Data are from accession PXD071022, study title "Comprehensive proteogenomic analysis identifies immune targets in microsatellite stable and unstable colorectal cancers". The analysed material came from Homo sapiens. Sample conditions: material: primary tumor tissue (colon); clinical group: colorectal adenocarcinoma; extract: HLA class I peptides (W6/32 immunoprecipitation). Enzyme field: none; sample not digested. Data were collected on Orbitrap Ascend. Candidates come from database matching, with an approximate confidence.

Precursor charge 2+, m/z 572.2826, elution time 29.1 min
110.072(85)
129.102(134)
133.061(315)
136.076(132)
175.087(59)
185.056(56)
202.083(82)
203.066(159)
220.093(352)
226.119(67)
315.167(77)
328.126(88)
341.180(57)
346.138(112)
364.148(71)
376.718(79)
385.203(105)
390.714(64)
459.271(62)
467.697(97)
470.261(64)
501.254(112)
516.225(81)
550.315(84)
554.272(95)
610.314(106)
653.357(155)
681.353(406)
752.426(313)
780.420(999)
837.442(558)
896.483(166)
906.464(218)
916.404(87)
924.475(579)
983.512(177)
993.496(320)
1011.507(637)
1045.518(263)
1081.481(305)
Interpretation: MPRPQAVGSSN
Estimated probability: 0.99
Could also be: none
Formula: C46H78N16O16S; Mass error: +0.4 ppm; Explained intensity: 77%; Protein: BRISC complex subunit Abraxas 2 (ABRAXAS2, Q15018); Residues: 331-341; Protein's organism: Homo sapiens; Residues whose order the peaks leave open: M1-R3, P4-Q5
Ion assignments:
mz,ion
133.061,y1
202.083,y2-H2O
203.066,y2-NH3
220.093,y2
226.119,int. PQ
315.167,int. AVGS
341.180,b6 2+
346.138,y4-H2O
364.148,y4
385.203,b3
390.714,b7 2+
550.315,int. PRPQA
610.314,b5
653.357,a6
681.353,b6
752.426,a7
780.420,b7
837.442,b8
896.483,a9
906.464,b9-H2O
924.475,b9
983.512,a10
993.496,b10-H2O
1011.507,b10